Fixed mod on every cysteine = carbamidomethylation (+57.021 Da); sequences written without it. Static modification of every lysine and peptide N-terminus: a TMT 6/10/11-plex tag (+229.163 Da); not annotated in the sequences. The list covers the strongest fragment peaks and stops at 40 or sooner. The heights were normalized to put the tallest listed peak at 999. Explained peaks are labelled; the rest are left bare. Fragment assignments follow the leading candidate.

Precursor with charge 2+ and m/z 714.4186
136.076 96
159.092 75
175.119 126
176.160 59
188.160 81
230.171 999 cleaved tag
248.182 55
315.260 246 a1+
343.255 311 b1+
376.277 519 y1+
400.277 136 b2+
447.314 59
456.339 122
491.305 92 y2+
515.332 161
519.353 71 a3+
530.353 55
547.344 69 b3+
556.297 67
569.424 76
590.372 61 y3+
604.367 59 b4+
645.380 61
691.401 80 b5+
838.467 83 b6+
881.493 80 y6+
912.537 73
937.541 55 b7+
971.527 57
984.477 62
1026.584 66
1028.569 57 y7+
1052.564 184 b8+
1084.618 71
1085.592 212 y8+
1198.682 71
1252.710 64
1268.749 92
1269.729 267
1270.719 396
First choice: IGFGSFVDK [60%] / LGFGSFVDK [35%]
Neutral mass: 1426.823 Da

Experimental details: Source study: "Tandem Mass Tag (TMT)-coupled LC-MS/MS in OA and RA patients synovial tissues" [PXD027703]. In terms of species, the sample is from Homo sapiens. Enzymatic digestion was performed using trypsin. MS/MS on Q Exactive, fragmentation by HCD.